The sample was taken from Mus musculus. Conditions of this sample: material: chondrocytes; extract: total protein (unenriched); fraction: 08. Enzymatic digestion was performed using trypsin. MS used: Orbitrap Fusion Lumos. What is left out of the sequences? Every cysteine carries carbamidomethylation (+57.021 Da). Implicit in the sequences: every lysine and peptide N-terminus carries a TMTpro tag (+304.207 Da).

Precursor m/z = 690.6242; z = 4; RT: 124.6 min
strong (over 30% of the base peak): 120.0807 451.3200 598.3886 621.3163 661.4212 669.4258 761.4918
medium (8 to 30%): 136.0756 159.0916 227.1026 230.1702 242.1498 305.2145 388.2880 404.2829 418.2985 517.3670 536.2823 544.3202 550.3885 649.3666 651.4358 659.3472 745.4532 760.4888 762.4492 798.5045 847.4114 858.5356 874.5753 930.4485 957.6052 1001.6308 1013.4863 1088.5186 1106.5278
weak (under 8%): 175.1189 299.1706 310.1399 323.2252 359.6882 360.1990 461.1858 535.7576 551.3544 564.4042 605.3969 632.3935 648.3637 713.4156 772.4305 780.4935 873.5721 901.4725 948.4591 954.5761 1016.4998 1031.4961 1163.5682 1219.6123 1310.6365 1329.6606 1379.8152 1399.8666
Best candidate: GGSDPETTGIQIWSEVFTVK - highly likely
Mods: only the fixed ones
Error: +0.1 ppm
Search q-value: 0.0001
Source protein: Atlastin-3 (Atl3, Q91YH5)
Location: 110-129
Organism: Mus musculus
Precursor neutral mass: 2758.468 Da
Fragment assignments: 451.3200: y1+; 621.3163: b4+; 120.0807: imm. F; 550.3885: y2+; 651.4358: y3+; 1088.5186: b9-H2O+; 847.4114: b6+; 798.5045: y4+; 305.2145: whole tag; 159.0916: imm. W; 1106.5278: b9+; 242.1498: int(IQ); 930.4485: b7-H2O+; 227.1026: int(PE); 1219.6123: b10+; 299.1706: int(GIQ); 1031.4961: b8-H2O+; 948.4591: b7+; 780.4935: y4-H2O+; 1329.6606: b11-H2O+
Probable co-eluting peptide: ACLIFFDEIDAIGGAR, charge 3, m/z 691.36; its peaks: 175.1189: y1+; 360.1990: y4+; 536.2823: b2+; 544.3202: y6+; 649.3666: b3+; 659.3472: y7+; 762.4492: b4+; 772.4305: y8+; 901.4725: y9+; 1016.4998: y10+; 1163.5682: y11+; 1310.6365: y12+